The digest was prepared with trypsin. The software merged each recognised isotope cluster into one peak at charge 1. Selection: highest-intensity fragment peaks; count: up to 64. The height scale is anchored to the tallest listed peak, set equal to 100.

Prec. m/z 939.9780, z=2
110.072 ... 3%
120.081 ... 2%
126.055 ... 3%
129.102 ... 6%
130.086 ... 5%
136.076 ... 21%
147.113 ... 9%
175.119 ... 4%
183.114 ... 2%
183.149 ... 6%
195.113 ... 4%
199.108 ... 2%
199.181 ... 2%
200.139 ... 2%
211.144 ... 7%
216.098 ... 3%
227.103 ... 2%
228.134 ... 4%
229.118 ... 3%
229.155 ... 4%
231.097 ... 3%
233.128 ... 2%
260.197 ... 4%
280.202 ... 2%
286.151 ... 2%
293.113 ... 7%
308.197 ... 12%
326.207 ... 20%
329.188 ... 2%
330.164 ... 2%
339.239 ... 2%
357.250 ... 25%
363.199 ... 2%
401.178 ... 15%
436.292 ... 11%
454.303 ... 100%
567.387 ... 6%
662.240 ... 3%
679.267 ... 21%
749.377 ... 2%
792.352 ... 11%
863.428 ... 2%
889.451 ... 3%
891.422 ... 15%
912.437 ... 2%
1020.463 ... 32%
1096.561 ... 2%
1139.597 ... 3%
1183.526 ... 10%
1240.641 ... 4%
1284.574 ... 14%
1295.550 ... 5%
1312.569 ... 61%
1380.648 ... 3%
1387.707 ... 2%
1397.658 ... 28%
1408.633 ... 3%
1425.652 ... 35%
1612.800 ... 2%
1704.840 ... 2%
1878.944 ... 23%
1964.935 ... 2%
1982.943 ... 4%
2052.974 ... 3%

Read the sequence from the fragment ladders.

In neutral form, the 2+ precursor at m/z 939.9780 has a mass of 1877.941 Da.

Reading from the C-terminal end, the y series starts at water plus a proton (19.018):
y1 147.113: +128.095 = K
y2 260.197: +113.084 = L/I
y3 357.250: +97.053 = P
y4 454.303: +97.053 = P
y5 567.387: +113.084 = L/I
Delta (MH+ - last y): 1311.56 = an unresolved gap

b-ion series, N-terminus onward, starting at 1.007 (a proton):
b2 286.151: +285.144 = a mass that would fit E + R, or V + W
b3 401.178: +115.027 = D
b5 679.267: +278.089 = a mass that would fit D + Y, or F + M, or M + M(+15.99)
b6 792.352: +113.085 = L/I
b7 891.422: +99.070 = V
b8 1020.463: +129.041 = E
b9 1183.526: +163.063 = Y
b10 1312.569: +129.043 = E
b11 1425.652: +113.083 = L/I

The steps fix [gap 285.144]D[gap 278.089]LVEYELPPLK, where a mass stands for residues that they leave open. Any L could be I.

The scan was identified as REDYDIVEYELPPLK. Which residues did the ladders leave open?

285.144 Da is RE, whose residues add up to 285.144.
278.089 Da is YD, whose residues add up to 278.090.
The peptide's calculated mass is 1877.941 Da.

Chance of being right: 0.99
Peak labels: {"y1-H2O": 129.102, "y1-NH3": 130.086, "Y immonium": 136.076, "y1": 147.113, "internal LP-CO": 183.149, "internal PP": 195.113, "internal LP": 211.144, "internal DI": 229.118, "y2": 260.197, "b2": 286.151, "internal EY": 293.113, "internal LPP": 308.197, "y3-H2O": 339.239, "y3": 357.250, "b3": 401.178, "y4-H2O": 436.292, "y4": 454.303, "y5": 567.387, "b5-NH3": 662.240, "b5": 679.267, "b6": 792.352, "a7": 863.428, "b7": 891.422, "b8": 1020.463, "b9": 1183.526, "a10": 1284.574, "b10-NH3": 1295.550, "b10": 1312.569, "a11": 1397.658, "b11-NH3": 1408.633, "b11": 1425.652, "y14-H2O": 1704.840, "precursor": 1878.944}